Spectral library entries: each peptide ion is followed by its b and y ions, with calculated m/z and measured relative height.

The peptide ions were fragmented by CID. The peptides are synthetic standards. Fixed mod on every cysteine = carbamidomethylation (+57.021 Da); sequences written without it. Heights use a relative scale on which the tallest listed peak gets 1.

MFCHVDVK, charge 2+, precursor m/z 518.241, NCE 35
147.113(0.01) y1
246.181(0.42) y2
279.116(0.03) b2
361.208(0.02) y3
379.187(0.05) y6(2+)
439.147(0.04) b3
452.721(0.05) y7(2+)
460.277(0.03) y4
576.206(0.02) b4
597.336(0.09) y5
675.274(0.05) b5
757.366(0.21) y6
790.301(1.00) b6
889.370(0.07) b7
904.435(0.05) y7

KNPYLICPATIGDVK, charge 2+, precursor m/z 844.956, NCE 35
243.145(0.02) b2
246.181(0.07) y2
340.198(0.04) b3
361.208(0.01) y3
418.230(0.11) y4
480.745(0.02) y9(2+)
493.760(0.01) b8(2+)
503.261(0.06) b4
529.279(0.02) b9(2+)
531.314(0.09) y5
616.345(0.16) b5
632.361(0.11) y6
664.855(0.02) b12(2+)
675.360(0.06) y12(2+)
703.398(0.05) y7
722.369(0.05) b13(2+)
723.887(0.51) y13(2+)
729.429(0.38) b6
771.903(0.11) b14(2+)
780.908(0.25) y14(2+)
800.451(0.61) y8
889.460(0.23) b7
960.482(1.00) y9
1057.550(0.07) b9
1073.566(0.88) y10
1158.598(0.09) b10
1186.650(0.35) y11
1271.682(0.14) b11
1328.703(0.03) b12
1349.713(0.07) y12
1443.730(0.43) b13
1446.766(0.87) y13
1542.798(0.07) b14
1560.809(0.09) y14

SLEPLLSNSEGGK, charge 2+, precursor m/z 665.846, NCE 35
201.123(0.06) b2
261.156(0.01) y3
330.166(0.15) b3
452.740(0.01) y9(2+)
477.230(0.03) y5
501.267(0.57) y10(2+)
540.303(0.05) b5
565.788(0.30) y11(2+)
591.273(0.07) y6
653.387(0.20) b6
678.305(0.33) y7
740.419(0.05) b7
791.389(0.11) y8
904.473(0.02) y9
1001.526(1.00) y10
1070.536(0.02) b10
1130.569(0.08) y11

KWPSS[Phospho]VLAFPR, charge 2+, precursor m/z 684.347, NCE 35
272.172(0.17) y2
302.184(0.02) y5(2+)
315.182(0.24) b2
383.170(0.06) b6(2+)
412.234(0.01) b3
419.240(0.22) y3
439.712(0.03) b7(2+)
475.231(0.03) b8(2+)
478.734(0.05) y8(2+)
490.277(0.46) y4
499.266(0.05) b4
527.260(0.11) y9(2+)
548.765(0.66) b9(2+)
597.291(0.05) b10(2+)
603.361(0.26) y5
620.300(1.00) y10(2+)
666.265(0.48) b5
702.430(0.10) y6
765.333(0.03) b6
869.428(0.08) y7
878.417(0.12) b7
949.454(0.09) b8
956.460(0.28) y8
1053.513(0.63) y9
1096.523(0.11) b9
1193.575(0.01) b10
1239.592(0.03) y10